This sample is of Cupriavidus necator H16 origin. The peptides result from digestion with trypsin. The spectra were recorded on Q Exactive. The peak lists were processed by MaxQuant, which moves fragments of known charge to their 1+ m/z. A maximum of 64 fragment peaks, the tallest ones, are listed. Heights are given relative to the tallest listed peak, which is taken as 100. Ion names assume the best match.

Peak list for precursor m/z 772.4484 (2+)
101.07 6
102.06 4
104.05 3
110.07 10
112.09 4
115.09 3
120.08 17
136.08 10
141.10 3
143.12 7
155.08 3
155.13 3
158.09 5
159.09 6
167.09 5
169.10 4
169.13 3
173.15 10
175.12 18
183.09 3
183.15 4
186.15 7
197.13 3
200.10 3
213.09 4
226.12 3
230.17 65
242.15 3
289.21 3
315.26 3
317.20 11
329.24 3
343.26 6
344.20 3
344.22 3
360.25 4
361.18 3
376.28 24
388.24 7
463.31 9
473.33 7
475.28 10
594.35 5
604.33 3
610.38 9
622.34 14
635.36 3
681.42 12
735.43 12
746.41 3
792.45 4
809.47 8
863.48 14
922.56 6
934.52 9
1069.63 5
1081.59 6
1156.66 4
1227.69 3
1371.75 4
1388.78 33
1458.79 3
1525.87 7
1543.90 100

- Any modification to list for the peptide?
  Modified: yes (a TMT 6/10/11-plex tag on the N-terminus and a TMT 6/10/11-plex tag on K10).

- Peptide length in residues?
  The peptide is 10 residues long.

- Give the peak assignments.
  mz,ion
376.28,y1
463.31,y2
610.38,y3
681.42,y4
809.47,y5
922.56,y6
1069.63,y7
1156.66,y8
1227.69,y9
317.20,b1
388.24,b2
475.28,b3
622.34,b4
735.43,b5
863.48,b6
934.52,b7
1081.59,b8
792.45,y5-NH3
604.33,b4-H2O
289.21,a1
360.25,a2
594.35,a4
1543.90,precursor
101.07,immonium Q
120.08,immonium F
230.17,tag ion

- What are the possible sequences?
  (tmt)-SASFLQAFSK(tmt) 99%

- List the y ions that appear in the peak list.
  y1, y2, y3, y4, y5, y6, y7, y8 and y9.

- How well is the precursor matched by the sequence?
  m/z (calc) = 772.4479; error = +0.7 ppm.